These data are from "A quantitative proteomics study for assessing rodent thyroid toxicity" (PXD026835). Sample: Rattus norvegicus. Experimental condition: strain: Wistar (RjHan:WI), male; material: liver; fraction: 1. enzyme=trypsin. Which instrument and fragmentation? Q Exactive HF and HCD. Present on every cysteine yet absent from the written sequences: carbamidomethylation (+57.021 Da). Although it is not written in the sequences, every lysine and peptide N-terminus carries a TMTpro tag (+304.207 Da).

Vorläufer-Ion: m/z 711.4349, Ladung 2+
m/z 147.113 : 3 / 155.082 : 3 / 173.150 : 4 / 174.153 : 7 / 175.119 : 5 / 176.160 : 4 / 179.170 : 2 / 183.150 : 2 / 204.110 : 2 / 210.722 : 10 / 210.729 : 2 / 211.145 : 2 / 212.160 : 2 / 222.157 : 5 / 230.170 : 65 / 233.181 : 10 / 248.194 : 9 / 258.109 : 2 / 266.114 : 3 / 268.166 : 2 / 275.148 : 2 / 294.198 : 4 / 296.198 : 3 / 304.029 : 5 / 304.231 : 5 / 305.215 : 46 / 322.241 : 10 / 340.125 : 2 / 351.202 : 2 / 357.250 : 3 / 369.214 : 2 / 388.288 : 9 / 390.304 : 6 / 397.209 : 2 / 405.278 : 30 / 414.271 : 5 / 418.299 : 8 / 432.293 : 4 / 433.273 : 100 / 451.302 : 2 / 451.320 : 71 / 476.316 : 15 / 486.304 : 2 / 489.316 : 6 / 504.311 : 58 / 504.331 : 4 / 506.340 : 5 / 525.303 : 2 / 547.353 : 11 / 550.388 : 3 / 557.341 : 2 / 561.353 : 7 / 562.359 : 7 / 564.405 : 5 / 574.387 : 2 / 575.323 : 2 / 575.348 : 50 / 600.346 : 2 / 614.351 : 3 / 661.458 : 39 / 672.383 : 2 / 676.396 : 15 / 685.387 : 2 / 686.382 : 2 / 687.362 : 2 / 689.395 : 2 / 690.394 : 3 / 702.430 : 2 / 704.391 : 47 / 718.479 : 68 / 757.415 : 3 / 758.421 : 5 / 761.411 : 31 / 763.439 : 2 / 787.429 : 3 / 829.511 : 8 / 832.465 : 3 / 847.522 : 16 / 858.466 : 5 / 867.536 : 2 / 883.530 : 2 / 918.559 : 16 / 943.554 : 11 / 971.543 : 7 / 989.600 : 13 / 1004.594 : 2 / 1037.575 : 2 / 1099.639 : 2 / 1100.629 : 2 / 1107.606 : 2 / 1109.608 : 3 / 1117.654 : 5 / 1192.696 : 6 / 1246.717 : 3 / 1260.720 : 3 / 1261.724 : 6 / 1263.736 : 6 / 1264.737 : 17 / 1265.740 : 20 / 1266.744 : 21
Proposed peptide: QAAEGPLK - very high
Modifications: only the fixed ones
Formula: C51[13C]14H110N12[15N]4O18
Backbone bonds with an ion: 7 of 7
Observed mass: 1420.855 Da
Order taken from the database: none
Peak labels: 155.082 (int(GP)), 183.150 (int(PL-CO)), 211.145 (int(PL)), 258.109 (int(AEG)), 268.166 (int(GPL)), 305.215 (cleaved tag), 397.209 (int(EGPL)), 405.278 (a1+), 433.273 (b1+), 451.320 (y1+), 476.316 (a2+), 486.304 (b2-H2O+), 504.311 (b2+), 547.353 (a3+), 557.341 (b3-H2O+), 564.405 (y2+), 575.348 (b3+), 661.458 (y3+), 676.396 (a4+), 686.382 (b4-H2O+), 687.362 (b4-NH3+), 702.430 (precursor-H2O++), 704.391 (b4+), 718.479 (y4+), 761.411 (b5+), 829.511 (y5-H2O+), 847.522 (y5+), 858.466 (b6+), 918.559 (y6+), 943.554 (a7+), 971.543 (b7+), 989.600 (y7+)